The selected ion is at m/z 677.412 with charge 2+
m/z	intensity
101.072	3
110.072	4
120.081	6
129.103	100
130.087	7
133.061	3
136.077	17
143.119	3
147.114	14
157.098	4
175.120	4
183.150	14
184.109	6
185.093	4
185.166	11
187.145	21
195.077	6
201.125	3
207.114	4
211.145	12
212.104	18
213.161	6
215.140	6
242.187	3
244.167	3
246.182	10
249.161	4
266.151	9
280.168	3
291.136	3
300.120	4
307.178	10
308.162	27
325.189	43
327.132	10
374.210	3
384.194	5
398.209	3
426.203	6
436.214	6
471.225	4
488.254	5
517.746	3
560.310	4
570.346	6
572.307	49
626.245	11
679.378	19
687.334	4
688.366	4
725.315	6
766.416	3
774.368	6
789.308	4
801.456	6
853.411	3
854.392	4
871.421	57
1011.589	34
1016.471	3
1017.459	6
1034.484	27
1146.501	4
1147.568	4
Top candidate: TLKPIIQANEVK
Conf.: firm, 99%
Modified residues: none; Backbone bonds with an ion: 7 of 11; Species: Candida albicans; Neutral mass: 1352.809 Da
Peak labels: {"y_1": 147.114, "y_2": 246.182, "y_5": 560.310, "y_6": 688.366, "y_7": 801.456, "y_9": 1011.589, "y_10++": 570.346, "b_2": 215.140, "y_1-H2O": 129.103, "y_1-NH3": 130.087, "a_2": 187.145, "immonium Q": 101.072}

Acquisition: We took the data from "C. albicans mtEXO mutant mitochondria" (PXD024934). Sample origin: Candida albicans. Experimental condition: material: isolated mitochondria; extract: FASP trypsin digest. The proteins were cleaved with trypsin. Instrument = LTQ Orbitrap Elite; fragmentation = HCD.